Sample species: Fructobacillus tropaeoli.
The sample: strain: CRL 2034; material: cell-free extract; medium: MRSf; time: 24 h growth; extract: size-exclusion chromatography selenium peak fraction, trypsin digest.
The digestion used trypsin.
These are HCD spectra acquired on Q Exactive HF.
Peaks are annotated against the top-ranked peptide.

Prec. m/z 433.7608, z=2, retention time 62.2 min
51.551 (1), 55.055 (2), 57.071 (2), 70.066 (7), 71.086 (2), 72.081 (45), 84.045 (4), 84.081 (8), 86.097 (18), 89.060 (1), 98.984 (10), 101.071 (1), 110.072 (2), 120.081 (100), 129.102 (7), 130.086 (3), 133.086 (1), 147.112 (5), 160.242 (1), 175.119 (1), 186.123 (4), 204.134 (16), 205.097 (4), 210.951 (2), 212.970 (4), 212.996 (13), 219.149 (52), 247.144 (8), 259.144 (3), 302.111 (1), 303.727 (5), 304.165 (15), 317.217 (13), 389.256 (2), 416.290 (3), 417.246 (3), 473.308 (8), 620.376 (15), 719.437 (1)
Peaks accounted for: 147.112 y1, 204.134 y2, 317.217 y3, 416.290 y4, 473.308 y5, 620.376 y6, 719.437 y7, 247.144 b2, 129.102 y1-H2O, 130.086 y1-NH3, 186.123 y2-H2O, 219.149 a2, 205.097 int(FG), 304.165 int(VFG), 417.246 int(FGVL), 72.081 V immonium, 84.081 K-NH3 immonium, 86.097 L/I immonium, 120.081 F immonium
Best hit: FVFGVLGK
Certainty: firm, 99%
Chemical formula: C44H67N9O9
Calculated mass: 865.5062 Da
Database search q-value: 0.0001
Order taken from the database: none